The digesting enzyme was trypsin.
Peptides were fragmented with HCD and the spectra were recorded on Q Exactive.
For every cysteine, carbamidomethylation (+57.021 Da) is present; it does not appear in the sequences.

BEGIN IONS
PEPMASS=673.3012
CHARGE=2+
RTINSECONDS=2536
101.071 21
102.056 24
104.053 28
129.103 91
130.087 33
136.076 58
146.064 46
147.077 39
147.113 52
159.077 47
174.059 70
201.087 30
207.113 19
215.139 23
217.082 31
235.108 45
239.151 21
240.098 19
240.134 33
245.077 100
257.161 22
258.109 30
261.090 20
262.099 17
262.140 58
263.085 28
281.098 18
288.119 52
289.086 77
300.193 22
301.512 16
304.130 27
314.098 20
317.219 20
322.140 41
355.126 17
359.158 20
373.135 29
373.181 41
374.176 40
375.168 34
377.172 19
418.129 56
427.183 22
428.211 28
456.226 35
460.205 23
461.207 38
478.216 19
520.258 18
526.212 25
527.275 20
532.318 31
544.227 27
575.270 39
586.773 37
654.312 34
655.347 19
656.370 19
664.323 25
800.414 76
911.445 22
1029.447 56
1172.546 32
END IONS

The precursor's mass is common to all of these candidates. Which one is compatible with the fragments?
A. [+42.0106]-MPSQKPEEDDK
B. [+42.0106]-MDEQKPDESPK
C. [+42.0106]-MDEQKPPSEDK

Option C.

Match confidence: almost certain, 99%
What each peak is: 147.11 y1 | 262.14 y2 | 478.22 y4 | 575.27 y5 | 800.41 y7 | 1172.55 y10 | 586.77 y10^2 | 174.06 b1 | 289.09 b2 | 418.13 b3 | 129.10 y1-H2O | 130.09 y1-NH3 | 460.21 y4-H2O | 654.31 y6-H2O | 911.45 y8-NH3 | 456.23 y8-NH3^2 | 520.26 y9-H2O^2 | 146.06 a1 | 261.09 a2 | 355.13 int(DEQ-H2O) | 373.14 int(DEQ) | 526.21 int(PPSED) | 101.07 imm Q | 102.06 imm E | 104.05 imm M